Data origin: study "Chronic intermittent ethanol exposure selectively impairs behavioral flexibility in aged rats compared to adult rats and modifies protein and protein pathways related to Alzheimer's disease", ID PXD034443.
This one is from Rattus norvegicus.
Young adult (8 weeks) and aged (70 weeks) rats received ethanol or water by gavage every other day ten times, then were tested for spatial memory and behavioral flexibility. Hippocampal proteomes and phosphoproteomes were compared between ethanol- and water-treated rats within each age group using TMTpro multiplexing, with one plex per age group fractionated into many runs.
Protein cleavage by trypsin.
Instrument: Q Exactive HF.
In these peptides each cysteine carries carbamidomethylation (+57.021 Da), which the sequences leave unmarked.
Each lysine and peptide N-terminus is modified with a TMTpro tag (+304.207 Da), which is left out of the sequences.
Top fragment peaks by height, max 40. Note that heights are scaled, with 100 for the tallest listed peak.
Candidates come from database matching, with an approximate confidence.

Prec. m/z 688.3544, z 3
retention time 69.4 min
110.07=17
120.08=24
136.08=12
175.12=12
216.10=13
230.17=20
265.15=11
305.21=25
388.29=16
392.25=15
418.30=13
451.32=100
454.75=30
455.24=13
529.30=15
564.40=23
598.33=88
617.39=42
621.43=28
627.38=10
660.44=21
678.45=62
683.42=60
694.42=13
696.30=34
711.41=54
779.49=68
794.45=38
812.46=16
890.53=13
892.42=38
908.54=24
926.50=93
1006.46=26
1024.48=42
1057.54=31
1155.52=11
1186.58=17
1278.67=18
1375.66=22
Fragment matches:
| m/z | ion |
|---|---|
| 451.32 | y1 |
| 564.40 | y2 |
| 621.43 | y3 |
| 678.45 | y4 |
| 779.49 | y5 |
| 908.54 | y6 |
| 392.25 | b1 |
| 529.30 | b2 |
| 265.15 | b2^2 |
| 696.30 | b3 |
| 1024.48 | b6 |
| 1155.52 | b7 |
| 660.44 | y4-H2O |
| 890.53 | y6-H2O |
| 598.33 | b3-H3PO4 |
| 711.41 | b4-H3PO4 |
| 812.46 | b5-H3PO4 |
| 892.42 | b5-H2O |
| 926.50 | b6-H3PO4 |
| 1006.46 | b6-H2O |
| 1057.54 | b7-H3PO4 |
| 1186.58 | b8-H3PO4 |
| 216.10 | TN internal |
| 110.07 | immonium H |
| 305.21 | whole tag |
Matches: {"SHS(+79.97)ITNMETGGLK": "99%"}
Molecular formula: C72[13C]14H146N19[15N]4O30PS; Backbone bonds with an ion: 10 of 12; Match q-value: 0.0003; Observed mass: 2062.041 Da; Residues the ladder does not order: I4-N6